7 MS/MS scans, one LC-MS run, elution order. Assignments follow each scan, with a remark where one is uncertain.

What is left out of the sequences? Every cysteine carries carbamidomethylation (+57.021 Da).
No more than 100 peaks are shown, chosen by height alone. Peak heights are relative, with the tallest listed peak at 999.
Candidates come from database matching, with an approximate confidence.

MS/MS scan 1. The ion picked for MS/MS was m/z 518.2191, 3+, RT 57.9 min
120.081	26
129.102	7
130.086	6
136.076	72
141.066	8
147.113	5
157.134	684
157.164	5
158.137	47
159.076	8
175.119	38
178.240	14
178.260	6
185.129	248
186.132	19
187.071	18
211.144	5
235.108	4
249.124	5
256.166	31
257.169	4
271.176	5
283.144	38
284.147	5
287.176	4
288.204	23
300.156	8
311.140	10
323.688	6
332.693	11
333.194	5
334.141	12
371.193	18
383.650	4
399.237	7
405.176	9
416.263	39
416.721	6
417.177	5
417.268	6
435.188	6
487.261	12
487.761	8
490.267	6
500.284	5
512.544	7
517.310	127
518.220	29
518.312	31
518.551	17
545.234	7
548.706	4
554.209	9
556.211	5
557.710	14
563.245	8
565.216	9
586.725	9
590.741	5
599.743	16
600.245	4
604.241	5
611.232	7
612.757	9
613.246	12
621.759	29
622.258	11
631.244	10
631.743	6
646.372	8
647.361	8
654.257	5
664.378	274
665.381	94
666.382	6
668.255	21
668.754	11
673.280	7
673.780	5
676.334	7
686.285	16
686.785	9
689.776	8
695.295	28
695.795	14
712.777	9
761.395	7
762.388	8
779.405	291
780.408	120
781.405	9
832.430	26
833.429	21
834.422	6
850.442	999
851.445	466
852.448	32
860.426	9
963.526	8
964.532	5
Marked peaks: 147.113 y1 +K, 565.216 y11++, 621.759 y12++ +L, 695.295 y13++ +F, 311.140 b2 +YF, 129.102 y1-H2O, 130.086 y1-NH3, 556.211 y11-H2O++, 612.757 y12-H2O++, 613.246 y12-NH3++, 686.285 y13-H2O++, 283.144 a2, 512.544 p-NH3+++, 518.220 p+++, 120.081 immonium F, 136.076 immonium Y, 284.147 a2 iso1, 518.551 p+++ iso1, 622.258 y12++ iso1, 686.785 y13-H2O++ iso1, 695.795 y13++ iso1
Candidate: YFLMGGSPTDNNAK and a calcium ion in place of two protons (+37.947 Da), position not fixed by the fragments (0.40); or none of these (0.60)

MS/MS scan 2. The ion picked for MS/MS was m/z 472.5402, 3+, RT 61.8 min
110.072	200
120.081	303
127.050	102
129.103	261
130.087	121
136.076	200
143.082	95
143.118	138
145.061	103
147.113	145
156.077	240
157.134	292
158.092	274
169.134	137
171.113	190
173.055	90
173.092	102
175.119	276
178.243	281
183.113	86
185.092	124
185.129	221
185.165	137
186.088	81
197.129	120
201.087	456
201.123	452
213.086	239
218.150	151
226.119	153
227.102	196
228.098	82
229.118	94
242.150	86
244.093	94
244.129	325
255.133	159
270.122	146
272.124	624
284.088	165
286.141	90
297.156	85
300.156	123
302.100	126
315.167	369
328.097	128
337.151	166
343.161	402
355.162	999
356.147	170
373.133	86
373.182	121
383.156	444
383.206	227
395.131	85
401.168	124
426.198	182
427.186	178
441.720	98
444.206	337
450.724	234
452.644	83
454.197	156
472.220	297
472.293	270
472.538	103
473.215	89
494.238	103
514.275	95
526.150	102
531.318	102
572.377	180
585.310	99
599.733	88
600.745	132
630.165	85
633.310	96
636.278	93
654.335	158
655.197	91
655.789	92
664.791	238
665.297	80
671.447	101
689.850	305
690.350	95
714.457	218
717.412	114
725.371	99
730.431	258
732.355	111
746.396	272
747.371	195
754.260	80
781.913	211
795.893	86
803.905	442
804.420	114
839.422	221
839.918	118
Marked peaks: 147.113 y1 +K, 218.150 y2 +A, 531.318 y5 +AIE, 636.278 y11++, 664.791 y12++ +G, 145.061 b2 +SG, 526.150 b5 +DVE(ca), 655.197 b6 +E, 754.260 b7 +V, 129.103 y1-H2O, 130.087 y1-NH3, 201.123 y2-NH3, 655.789 y12-H2O++, 127.050 b2-H2O, 472.538 p+++, 665.297 y12++ iso1
Candidate: SGDVEEVMAIEAK + a calcium ion in place of two protons (+37.947 Da) (site open) (0.40); or none of these (0.60)

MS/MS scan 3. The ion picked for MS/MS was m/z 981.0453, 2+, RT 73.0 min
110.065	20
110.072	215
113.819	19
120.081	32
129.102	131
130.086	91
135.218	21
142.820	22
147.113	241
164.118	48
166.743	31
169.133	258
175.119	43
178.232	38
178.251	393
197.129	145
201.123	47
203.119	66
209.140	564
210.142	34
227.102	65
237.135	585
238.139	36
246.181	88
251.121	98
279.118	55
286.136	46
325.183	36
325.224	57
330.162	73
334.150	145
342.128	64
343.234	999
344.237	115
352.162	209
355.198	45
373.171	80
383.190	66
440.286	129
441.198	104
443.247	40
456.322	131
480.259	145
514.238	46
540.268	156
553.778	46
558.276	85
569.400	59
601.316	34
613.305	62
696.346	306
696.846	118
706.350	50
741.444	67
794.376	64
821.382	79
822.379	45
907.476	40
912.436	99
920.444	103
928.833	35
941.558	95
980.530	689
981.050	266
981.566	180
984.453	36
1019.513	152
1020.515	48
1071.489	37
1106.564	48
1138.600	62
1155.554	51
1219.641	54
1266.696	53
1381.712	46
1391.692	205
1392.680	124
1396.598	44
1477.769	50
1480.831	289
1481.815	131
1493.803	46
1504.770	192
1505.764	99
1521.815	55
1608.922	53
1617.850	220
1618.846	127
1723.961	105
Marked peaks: 147.113 y1 +K, 246.181 y2 +V, 343.234 y3 +P, 456.322 y4 +I, 569.400 y5 +I, 741.444 y7 +GD, 941.558 y9 +SI, 1480.831 y14, 1608.922 y15 +K, 1723.961 y16 +D, 237.135 b2 +HV, 352.162 b3 +D, 480.259 b4 +K, 706.350 b6 +PE, 821.382 b7 +D, 920.444 b8 +V, 1019.513 b9 +V, 1106.564 b10 +S, 553.778 b10++, 1219.641 b11 +I, 1391.692 b13 +GD, 696.346 b13++, 1504.770 b14 +I, 1617.850 b15 +I, 907.476 b17++ +PV, 129.102 y1-H2O, 130.086 y1-NH3, 325.224 y3-H2O, 334.150 b3-H2O, 601.316 b11-H2O++, 209.140 a2, 169.133 internal PV-CO, 197.129 internal PV, 201.123 internal SI, 227.102 internal PE, 342.128 internal PED, 355.198 internal KPE, 373.171 internal SIGD, 441.198 internal PEDV, 540.268 internal PEDVV, 110.072 immonium H, 210.142 a2 iso1, 238.139 b2 iso1, 344.237 y3 iso1, 696.846 b13++ iso1, 822.379 b7 iso1, 1020.515 b9 iso1, 1505.764 b14 iso1, 1618.846 b15 iso1
Candidate: HVDKPEDVVSIGDIIPVK via the M+1 peak (0.99)
PTMs: none
Molecular formula: C88H146N22O28
Share of listed intensity explained: 68%

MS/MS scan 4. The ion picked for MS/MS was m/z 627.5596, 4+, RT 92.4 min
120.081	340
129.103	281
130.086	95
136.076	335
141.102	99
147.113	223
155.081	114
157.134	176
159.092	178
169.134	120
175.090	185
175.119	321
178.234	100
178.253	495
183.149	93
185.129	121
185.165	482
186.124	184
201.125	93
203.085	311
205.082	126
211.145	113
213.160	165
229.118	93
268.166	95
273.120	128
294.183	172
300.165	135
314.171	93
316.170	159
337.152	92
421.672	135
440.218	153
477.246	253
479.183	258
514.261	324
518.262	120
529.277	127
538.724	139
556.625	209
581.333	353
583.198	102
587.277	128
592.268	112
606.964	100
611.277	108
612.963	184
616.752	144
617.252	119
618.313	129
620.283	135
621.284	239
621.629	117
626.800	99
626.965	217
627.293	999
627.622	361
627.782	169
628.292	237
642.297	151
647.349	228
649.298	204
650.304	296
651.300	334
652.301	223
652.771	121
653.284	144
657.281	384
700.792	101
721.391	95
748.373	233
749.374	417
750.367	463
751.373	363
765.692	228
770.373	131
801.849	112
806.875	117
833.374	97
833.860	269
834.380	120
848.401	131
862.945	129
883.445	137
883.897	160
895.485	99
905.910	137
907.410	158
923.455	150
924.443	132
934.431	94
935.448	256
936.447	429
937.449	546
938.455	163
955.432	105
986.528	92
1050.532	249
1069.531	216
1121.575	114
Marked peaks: -
Candidate: no confident match

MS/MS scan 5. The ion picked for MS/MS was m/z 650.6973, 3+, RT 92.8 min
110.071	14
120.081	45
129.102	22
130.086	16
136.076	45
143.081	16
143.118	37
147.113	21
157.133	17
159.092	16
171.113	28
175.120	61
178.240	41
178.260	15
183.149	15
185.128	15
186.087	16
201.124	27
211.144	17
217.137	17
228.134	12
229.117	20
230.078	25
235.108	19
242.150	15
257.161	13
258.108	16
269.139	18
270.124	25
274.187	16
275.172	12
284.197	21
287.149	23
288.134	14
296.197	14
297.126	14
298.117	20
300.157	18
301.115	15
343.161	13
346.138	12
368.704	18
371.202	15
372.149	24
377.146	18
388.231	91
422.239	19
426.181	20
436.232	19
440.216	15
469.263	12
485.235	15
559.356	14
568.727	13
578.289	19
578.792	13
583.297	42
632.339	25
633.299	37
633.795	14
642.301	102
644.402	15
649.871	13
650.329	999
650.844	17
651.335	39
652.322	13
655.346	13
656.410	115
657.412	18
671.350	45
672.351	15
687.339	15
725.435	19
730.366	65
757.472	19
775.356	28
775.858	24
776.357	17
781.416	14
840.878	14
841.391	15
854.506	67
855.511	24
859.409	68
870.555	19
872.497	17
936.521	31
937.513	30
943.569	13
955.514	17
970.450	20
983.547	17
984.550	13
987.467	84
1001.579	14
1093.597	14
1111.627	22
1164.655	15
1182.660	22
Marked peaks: 175.120 y1 +R, 559.356 y5, 656.410 y6 +P, 955.514 y9 +TTN(-nh3), 1111.627 y11 +GV, 1182.660 y12 +A, 143.081 b2 +AA, 372.149 b4 +ND, 485.235 b5 +L, 655.346 b7 +GI, 368.704 y7-NH3++, 937.513 y9-H2O, 469.263 y9-H2O++, 1093.597 y11-H2O, 1164.655 y12-H2O, 657.412 y6 iso1
Candidate: AANDLGIIAGVTTN(-nh3)PSLIAR (0.70); or none of these (0.30)

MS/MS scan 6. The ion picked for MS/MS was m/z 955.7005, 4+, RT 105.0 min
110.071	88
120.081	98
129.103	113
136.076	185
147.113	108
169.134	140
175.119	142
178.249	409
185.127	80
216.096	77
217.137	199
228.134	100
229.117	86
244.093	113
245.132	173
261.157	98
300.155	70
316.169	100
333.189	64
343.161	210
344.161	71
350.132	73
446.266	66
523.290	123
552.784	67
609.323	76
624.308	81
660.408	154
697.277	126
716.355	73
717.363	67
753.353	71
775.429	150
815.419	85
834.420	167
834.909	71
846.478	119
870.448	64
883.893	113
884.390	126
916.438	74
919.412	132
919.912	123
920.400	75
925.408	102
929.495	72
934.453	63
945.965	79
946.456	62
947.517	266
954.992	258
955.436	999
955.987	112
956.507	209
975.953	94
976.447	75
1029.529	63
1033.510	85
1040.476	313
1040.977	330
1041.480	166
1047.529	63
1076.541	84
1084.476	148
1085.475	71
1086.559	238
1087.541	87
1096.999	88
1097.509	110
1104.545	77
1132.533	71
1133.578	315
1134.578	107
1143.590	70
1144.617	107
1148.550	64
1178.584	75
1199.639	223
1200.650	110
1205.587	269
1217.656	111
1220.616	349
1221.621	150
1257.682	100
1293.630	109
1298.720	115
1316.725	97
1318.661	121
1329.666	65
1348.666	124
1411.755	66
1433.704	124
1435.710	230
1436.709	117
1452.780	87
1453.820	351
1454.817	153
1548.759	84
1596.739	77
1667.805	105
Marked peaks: 147.113 y1 +K, 333.189 y2 +W, 624.308 y5 +GYA, 753.353 y6 +E, 1084.476 y9 +EAM, 697.277 b6, 883.893 b15++, 919.412 b16++ +A, 975.953 b17++ +L, 1040.476 b18++ +E, 1096.999 b19++ +L, 1132.533 b20++ +A, 129.103 y1-H2O, 316.169 y2-NH3, 925.408 y17-H2O++, 1178.584 y22-NH3++, 110.071 immonium H, 136.076 immonium Y, 884.390 b15++ iso1, 919.912 b16++ iso1, 976.447 b17++ iso1, 1040.977 b18++ iso1, 1041.480 b18++ iso2, 1085.475 y9 iso1, 1097.509 b19++ iso1
Candidate: SDELHDPM(ox)INNYHIAALELAAGDQVEAMEGYAWK via the M+2 peak (0.90)
PTMs: oxidation on M8
Molecular formula: C167H249N43O56S2
Share of listed intensity explained: 23%
From protein: Phosphoribosylaminoimidazole-succinocarboxamide synthase (purC, Q2RGU2)

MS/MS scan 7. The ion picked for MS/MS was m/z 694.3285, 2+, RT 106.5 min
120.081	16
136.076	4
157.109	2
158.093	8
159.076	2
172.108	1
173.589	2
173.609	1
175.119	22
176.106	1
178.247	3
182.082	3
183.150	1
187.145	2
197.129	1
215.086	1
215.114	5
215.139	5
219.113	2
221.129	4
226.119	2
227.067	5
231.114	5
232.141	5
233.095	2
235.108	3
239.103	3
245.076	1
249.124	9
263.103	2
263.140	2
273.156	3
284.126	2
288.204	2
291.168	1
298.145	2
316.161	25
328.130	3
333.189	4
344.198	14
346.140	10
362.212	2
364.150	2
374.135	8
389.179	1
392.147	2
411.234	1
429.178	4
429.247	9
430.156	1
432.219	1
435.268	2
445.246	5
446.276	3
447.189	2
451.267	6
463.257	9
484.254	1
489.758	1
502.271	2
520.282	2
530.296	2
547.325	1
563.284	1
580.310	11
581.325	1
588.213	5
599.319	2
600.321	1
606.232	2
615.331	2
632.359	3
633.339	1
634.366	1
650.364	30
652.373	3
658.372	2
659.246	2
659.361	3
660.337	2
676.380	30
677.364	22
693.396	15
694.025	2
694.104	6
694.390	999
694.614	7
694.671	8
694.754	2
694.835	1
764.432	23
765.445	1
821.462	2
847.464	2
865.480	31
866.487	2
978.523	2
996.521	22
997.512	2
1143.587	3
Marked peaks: 175.119 y1 +R, 288.204 y2 +L, 451.267 y3 +Y, 580.310 y4 +E, 764.432 y6 +AI, 865.480 y7 +T, 996.521 y8 +M, 1143.587 y9 +F, 245.076 b2 +EN(deam), 392.147 b3 +F, 157.109 y1-H2O, 158.093 y1-NH3, 563.284 y4-NH3, 847.464 y7-H2O, 489.758 y8-H2O++, 227.067 b2-H2O, 374.135 b3-H2O, 364.150 a3, 215.086 internal MT-H2O, 233.095 internal MT, 235.108 internal N(deam)F-CO, 263.103 internal N(deam)F, 120.081 immonium F, 136.076 immonium Y, 866.487 y7 iso1
Candidate: EN(deam)FMTAIEYLR (0.98)
PTMs: deamidation on N2
Molecular formula: C62H94N14O20S
Share of listed intensity explained: 12%

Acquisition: Derived from Moorella thermoacetica ATCC 39073. Conditions of this sample: strain: ATCC 39073. The enzyme used for digestion was trypsin. The instrument in this experiment was Orbitrap Fusion Lumos; ions were fragmented by HCD.